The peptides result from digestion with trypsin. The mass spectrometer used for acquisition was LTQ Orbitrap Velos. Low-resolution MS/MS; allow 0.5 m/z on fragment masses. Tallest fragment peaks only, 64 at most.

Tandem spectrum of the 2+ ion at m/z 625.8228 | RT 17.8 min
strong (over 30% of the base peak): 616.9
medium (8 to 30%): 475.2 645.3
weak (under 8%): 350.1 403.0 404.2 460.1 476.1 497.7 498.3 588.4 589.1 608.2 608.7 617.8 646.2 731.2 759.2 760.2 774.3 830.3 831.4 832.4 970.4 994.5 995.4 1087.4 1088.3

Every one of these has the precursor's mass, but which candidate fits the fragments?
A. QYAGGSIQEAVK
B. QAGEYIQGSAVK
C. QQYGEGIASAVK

C, which is QQYGEGIASAVK.

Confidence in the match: 0.99
Annotation:
- 616.9: precursor-H2O++
- 645.3: y(7)
- 475.2: y(5)
- 759.2: b(7)-NH3
- 831.4: y(9)
- 589.1: b(5)-NH3
- 404.2: y(4)
- 994.5: y(10)
- 1087.4: b(11)-NH3
- 497.7: y(10)++
- 830.3: b(8)-NH3
- 403.0: b(3)-NH3
- 995.4: y(10) M+1
- 460.1: b(4)-NH3
- 832.4: y(9) M+1
- 476.1: y(5) M+1
- 760.2: b(7)-NH3 M+1
- 1088.3: b(11)-NH3 M+1